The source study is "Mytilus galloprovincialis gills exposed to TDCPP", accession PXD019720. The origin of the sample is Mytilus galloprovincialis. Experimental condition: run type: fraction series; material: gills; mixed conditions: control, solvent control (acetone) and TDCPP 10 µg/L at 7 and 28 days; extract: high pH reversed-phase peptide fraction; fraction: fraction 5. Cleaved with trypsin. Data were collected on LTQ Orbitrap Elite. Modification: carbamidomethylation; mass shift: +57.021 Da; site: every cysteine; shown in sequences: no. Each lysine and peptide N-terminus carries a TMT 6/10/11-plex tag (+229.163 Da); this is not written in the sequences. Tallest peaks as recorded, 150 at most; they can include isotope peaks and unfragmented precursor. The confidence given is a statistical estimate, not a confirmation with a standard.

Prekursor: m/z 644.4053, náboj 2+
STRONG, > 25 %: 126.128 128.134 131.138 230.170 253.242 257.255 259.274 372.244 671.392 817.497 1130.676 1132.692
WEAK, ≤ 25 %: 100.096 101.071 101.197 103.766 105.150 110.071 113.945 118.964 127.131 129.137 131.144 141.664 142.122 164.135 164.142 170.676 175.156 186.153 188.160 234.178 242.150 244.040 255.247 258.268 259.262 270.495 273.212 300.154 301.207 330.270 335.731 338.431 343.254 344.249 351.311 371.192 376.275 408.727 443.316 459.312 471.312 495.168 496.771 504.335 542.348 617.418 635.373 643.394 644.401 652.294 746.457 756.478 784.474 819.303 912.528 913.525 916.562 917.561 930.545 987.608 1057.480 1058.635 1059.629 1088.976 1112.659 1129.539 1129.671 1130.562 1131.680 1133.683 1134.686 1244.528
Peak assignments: y1 +K (376.275) | y2 +Q (504.335) | y3 +L (617.418) | y4 +E (746.457) | y5 +A (817.497) | y6 +V (916.562) | y7 +A (987.608) | b1 +A (301.207) | b2 +A (372.244) | b3 +V (471.312) | b4 +A (542.348) | b5 +E (671.392) | b6 +L (784.474) | b7 +Q (912.528) | a1 (273.212) | a2 (344.249) | a3 (443.316) | a5 (643.394) | a6 (756.478) | p^2+ (644.401) | int AVA (242.150) | int VAE (300.154) | int ELQ (371.192) | Q immonium (101.071) | cleaved tag (230.170) | reporter (126.128) | reporter (127.131) | reporter (128.134) | reporter (129.137) | reporter (131.138) | reporter (131.144) | b7 iso1 (913.525) | y6 iso1 (917.561)
Top candidate: AAVAELQK
How sure: near certain, 99%
PTMs: only the fixed ones
Molecular formula: C52[13C]8H104N12[15N]2O16
Precursor error: -0.3 ppm
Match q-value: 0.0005
Neutral mass: 1286.796 Da
Order not fixed by the main ion series: none